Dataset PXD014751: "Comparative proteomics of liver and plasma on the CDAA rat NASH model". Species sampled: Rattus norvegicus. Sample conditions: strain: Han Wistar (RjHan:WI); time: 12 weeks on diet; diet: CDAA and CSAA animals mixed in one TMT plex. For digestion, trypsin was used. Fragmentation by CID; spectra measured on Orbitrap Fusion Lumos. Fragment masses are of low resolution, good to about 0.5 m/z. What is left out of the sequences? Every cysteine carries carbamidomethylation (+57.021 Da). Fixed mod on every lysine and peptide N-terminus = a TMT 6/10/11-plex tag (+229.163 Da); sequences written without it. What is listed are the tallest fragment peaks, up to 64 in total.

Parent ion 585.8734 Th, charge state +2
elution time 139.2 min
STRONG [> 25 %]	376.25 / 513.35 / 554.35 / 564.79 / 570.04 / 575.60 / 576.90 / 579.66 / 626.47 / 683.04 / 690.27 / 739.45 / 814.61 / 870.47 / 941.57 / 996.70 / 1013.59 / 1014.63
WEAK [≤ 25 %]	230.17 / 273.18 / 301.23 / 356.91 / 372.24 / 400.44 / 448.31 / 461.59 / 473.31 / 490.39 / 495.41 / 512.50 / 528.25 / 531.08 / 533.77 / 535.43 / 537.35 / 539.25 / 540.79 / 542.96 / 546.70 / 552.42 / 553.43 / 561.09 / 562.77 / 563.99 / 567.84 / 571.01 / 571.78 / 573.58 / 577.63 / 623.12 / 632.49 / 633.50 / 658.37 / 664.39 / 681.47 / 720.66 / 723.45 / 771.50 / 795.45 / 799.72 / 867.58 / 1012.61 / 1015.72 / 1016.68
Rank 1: AVLLLQER
Conf.: very high, 99%
Modifications: only the fixed ones
Chemical formula: C50[13C]4H96N13[15N]O14
Calculated monoisotopic mass: 1169.7335 Da
Precursor mass error: -1.1 ppm
Explained intensity: 28%
Bonds covered: 7 of 7
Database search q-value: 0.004
Source protein: Lanosterol synthase (Lss, P48450)
Location: 464-471
Taxon: Rattus norvegicus
Neutral mass: 1169.732 Da
Stretches of unproven order: none
Interpreted peaks: a1 (273.18) | b1 (301.23) | a2 (372.24) | b3-H2O (495.41) | b3 (513.35) | y4-NH3 (528.25) | precursor-H2O 2+ (576.90) | b4 (626.47) | y5 (658.37) | b5 (739.45) | y6 (771.50) | b6 (867.58) | y7 (870.47) | b7 (996.70)